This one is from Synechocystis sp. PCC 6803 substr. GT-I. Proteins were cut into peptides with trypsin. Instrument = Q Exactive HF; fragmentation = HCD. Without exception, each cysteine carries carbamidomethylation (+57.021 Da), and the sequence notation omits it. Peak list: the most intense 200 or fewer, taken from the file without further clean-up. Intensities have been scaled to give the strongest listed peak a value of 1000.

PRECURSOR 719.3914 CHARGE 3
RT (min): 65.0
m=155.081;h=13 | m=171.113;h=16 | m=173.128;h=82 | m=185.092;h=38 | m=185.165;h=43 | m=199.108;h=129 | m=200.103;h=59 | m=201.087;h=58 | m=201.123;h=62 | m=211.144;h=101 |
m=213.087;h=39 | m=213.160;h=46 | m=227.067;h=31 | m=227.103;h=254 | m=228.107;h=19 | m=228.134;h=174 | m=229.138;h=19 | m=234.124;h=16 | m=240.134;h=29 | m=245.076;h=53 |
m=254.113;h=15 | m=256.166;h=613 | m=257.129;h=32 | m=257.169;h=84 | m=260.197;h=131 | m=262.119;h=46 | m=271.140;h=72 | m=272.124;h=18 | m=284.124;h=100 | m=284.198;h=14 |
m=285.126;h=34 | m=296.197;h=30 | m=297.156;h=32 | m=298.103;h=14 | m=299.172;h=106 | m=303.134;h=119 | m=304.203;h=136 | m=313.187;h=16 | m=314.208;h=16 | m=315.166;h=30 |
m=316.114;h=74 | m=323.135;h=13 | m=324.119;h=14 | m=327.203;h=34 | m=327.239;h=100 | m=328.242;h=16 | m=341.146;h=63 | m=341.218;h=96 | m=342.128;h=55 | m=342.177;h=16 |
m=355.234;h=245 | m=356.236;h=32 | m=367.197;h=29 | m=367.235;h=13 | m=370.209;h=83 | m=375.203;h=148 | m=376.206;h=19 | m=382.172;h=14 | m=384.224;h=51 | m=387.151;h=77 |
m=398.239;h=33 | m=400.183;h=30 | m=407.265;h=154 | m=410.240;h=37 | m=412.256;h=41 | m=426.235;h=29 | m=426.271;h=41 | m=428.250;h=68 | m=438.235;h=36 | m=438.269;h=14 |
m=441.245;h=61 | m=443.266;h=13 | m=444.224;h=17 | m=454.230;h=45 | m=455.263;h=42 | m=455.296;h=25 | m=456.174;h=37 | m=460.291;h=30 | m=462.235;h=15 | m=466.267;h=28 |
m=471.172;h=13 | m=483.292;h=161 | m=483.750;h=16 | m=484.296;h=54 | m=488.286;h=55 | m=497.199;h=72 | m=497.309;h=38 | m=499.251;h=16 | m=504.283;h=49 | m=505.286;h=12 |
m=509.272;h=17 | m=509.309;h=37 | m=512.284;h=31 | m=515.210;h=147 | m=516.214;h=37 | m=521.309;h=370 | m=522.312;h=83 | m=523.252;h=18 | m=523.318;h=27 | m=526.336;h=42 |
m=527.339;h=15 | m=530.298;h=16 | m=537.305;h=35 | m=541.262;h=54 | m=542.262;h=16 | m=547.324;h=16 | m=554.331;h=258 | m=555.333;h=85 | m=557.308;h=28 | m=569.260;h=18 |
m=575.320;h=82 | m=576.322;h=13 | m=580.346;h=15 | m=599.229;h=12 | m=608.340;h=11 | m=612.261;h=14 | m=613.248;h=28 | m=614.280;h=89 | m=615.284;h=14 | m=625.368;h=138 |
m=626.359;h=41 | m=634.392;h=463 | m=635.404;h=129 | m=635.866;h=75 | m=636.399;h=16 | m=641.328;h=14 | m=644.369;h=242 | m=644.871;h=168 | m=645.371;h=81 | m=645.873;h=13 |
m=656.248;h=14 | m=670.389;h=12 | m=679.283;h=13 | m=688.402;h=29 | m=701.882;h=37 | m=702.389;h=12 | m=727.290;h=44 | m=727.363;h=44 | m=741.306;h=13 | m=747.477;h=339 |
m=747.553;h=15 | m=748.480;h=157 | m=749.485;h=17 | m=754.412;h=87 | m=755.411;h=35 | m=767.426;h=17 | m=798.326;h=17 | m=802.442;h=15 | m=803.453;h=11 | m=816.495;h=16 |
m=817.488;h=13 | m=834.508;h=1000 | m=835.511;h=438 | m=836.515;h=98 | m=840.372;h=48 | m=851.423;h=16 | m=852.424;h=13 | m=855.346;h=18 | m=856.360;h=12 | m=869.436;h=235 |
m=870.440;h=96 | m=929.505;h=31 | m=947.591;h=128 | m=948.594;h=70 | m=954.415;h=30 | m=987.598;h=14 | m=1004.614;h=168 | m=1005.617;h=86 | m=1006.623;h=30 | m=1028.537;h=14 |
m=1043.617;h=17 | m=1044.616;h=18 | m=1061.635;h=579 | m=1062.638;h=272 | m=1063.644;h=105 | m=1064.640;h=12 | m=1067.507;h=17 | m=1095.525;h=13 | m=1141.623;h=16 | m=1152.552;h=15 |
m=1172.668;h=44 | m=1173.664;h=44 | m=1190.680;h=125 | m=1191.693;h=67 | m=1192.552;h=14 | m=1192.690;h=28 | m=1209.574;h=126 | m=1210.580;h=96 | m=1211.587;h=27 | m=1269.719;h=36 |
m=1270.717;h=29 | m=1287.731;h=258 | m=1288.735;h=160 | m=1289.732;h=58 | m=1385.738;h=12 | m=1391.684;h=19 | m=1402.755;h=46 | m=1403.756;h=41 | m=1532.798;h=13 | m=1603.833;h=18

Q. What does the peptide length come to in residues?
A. 21 residues in total.

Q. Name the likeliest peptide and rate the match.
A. AAIVQAAEDPEGGLSLINFIK (confidence 99%)

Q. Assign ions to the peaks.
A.
171.113 → int GL
173.128 → int LS-CO
185.092 → int DP-CO
185.165 → int IV-CO
199.108 → int PE-CO
200.103 → int QA
201.087 → int AE
201.123 → int LS
213.087 → int DP
213.160 → int IV
227.067 → int ED-H2O
227.103 → int PE
228.107 → int PE M+1
228.134 → int VQ
229.138 → int VQ M+1
234.124 → int NF-CO
245.076 → int ED
254.113 → int AAE-H2O
256.166 → b3
257.169 → b3 M+1
260.197 → y2
262.119 → int NF
271.140 → int QAA
272.124 → int AAE
284.124 → int PEG
284.198 → int AIV
285.126 → int PEG M+1
296.197 → int LSL-H2O
298.103 → int AED-H2O
299.172 → int VQA
314.208 → int LSL
315.166 → int GGLS
316.114 → int AED
324.119 → int EDP-H2O
327.239 → a4
328.242 → a4 M+1
341.146 → int PEGG
341.218 → int IVQ
342.128 → int EDP
355.234 → b4
356.236 → b4 M+1
370.209 → int VQAA
375.203 → int INF
376.206 → int INF M+1
387.151 → int AAED
400.183 → int QAAE
407.265 → y3
412.256 → int AIVQ
428.250 → int SLIN
454.230 → int PEGGL
455.296 → a5
466.267 → b5-NH3
471.172 → int EDPE
483.292 → b5
484.296 → b5 M+1
488.286 → int LINF
504.283 → y4-NH3
505.286 → y4-NH3 M+1
521.309 → y4
522.312 → y4 M+1
523.318 → y4 M+2
526.336 → a6
527.339 → a6 M+1
537.305 → b6-NH3
541.262 → int PEGGLS
542.262 → int PEGGLS M+1
554.331 → b6
555.333 → b6 M+1
608.340 → b7-NH3
625.368 → b7
634.392 → y5
644.369 → y12²⁺
644.871 → y12²⁺ M+1
645.371 → y12²⁺ M+2
645.873 → y12²⁺ M+3
701.882 → y13²⁺
702.389 → y13²⁺ M+1
747.477 → y6
748.480 → y6 M+1
749.485 → y6 M+2
754.412 → b8
755.411 → b8 M+1
816.495 → y7-H2O
817.488 → y7-NH3
834.508 → y7
835.511 → y7 M+1
836.515 → y7 M+2
851.423 → b9-H2O
852.424 → b9-H2O M+1
869.436 → b9
870.440 → b9 M+1
947.591 → y8
948.594 → y8 M+1
1004.614 → y9
1005.617 → y9 M+1
1006.623 → y9 M+2
1043.617 → y10-H2O
1044.616 → y10-NH3
1061.635 → y10
1062.638 → y10 M+1
1063.644 → y10 M+2
1064.640 → y10 M+3
1095.525 → b11
1152.552 → b12
1172.668 → y11-H2O
1173.664 → y11-H2O M+1
1190.680 → y11
1191.693 → y11 M+1
1192.552 → b13-NH3
1192.690 → y11 M+2
1209.574 → b13
1210.580 → b13 M+1
1211.587 → b13 M+2
1269.719 → y12-H2O
1270.717 → y12-H2O M+1
1287.731 → y12
1288.735 → y12 M+1
1289.732 → y12 M+2
1385.738 → y13-NH3
1391.684 → b15-H2O
1402.755 → y13
1403.756 → y13 M+1

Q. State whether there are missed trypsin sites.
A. There are none.